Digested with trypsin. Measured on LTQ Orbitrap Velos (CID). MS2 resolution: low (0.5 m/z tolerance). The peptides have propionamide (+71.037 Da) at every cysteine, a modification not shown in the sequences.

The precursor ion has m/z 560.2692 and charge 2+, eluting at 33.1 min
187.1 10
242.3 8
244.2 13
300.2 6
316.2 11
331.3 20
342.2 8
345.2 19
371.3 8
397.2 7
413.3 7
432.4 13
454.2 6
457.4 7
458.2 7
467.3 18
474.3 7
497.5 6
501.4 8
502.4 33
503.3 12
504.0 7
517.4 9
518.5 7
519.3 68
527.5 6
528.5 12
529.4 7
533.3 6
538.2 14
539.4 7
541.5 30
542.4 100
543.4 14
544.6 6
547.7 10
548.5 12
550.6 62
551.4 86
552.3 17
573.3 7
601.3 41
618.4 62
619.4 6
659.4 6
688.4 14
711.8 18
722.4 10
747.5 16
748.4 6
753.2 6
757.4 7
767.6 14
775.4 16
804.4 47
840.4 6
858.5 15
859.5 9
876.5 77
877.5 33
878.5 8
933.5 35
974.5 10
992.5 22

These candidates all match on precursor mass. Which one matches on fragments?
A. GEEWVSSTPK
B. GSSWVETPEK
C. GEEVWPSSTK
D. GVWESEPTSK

A, that is, GEEWVSSTPK. For the b and y ions, the match counts are 15 for A, 3 for B, 7 for C and 2 for D.

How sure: 99%
Fragment matches: 187.1 -> b2, 244.2 -> y2, 316.2 -> b3, 345.2 -> y3, 432.4 -> y4, 458.2 -> y8-H2O^2, 467.3 -> y8^2, 474.3 -> a4, 502.4 -> b4, 503.3 -> b4 isotope, 519.3 -> y5, 551.4 -> precursor-H2O^2, 573.3 -> a5, 601.3 -> b5, 618.4 -> y6, 619.4 -> y6 isotope, 688.4 -> b6, 757.4 -> b7-H2O, 775.4 -> b7, 804.4 -> y7, 858.5 -> b8-H2O, 859.5 -> b8-H2O isotope, 876.5 -> b8, 877.5 -> b8 isotope, 933.5 -> y8